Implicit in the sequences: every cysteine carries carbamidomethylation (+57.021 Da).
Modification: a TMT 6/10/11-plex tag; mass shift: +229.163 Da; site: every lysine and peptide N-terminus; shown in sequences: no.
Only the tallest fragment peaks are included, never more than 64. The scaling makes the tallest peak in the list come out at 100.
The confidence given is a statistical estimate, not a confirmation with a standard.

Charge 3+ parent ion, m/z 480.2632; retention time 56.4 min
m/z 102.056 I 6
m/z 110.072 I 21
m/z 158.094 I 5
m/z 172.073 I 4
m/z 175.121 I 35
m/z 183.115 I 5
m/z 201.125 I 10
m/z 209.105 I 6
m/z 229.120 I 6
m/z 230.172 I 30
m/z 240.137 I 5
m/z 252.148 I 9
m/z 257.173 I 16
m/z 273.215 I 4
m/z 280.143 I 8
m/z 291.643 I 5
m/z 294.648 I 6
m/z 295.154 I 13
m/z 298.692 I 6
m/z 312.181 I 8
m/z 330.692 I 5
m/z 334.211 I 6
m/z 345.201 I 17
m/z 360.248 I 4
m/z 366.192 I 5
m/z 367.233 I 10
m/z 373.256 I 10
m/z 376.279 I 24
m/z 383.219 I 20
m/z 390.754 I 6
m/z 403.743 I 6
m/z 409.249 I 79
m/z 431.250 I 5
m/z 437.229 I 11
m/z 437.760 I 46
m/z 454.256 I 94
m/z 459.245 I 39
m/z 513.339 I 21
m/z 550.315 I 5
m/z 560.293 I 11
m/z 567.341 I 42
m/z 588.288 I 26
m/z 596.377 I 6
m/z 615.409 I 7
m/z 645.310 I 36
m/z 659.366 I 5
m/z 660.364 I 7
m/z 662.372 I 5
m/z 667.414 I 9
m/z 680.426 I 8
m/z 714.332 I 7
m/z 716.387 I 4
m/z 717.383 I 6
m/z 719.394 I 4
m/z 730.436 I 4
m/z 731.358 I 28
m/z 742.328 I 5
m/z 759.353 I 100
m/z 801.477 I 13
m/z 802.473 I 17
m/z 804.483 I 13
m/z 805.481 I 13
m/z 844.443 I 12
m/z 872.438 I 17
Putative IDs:
1) DNEGNLIAAHR - 99%
PTMs: only the fixed ones
Elemental formula: C57[13C]4H100N19[15N]O20
Intensity explained: 60%
Backbone bonds with an ion: 10 of 10
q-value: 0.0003
Protein match: Collagen triple helix repeat protein (Dhaf_0586, B8FV06)
Organism: Desulfitobacterium hafniense
Neutral mass: 1437.768 Da
Explained peaks: y1 at 175.121, y2 at 312.181, y3 at 383.219, y4 at 454.256, y5 at 567.341, y6 at 680.426, b1 at 345.201, b2 at 459.245, b3 at 588.288, b4 at 645.310, b5 at 759.353, b6 at 872.438, y1-NH3 at 158.094, y2-NH3 at 295.154, y3-NH3 at 366.192, y4-NH3 at 437.229, y5-NH3 at 550.315, b5-NH3 at 742.328, a2 at 431.250, a3 at 560.293, a5 at 731.358, a6 at 844.443, internal GN at 172.073, internal AH at 209.105, internal AAH at 280.143, Imm-E at 102.056, Imm-H at 110.072, tag ion at 230.172

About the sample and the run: The sample is from Desulfitobacterium hafniense DCB-2. Recorded for this sample: strain: DCB-2; material: cells; extract: OFF-Gel peptide fraction; fraction: 05. The proteins were cleaved with trypsin. The peptide ions were fragmented by HCD; the mass spectrometer was Orbitrap Fusion Lumos.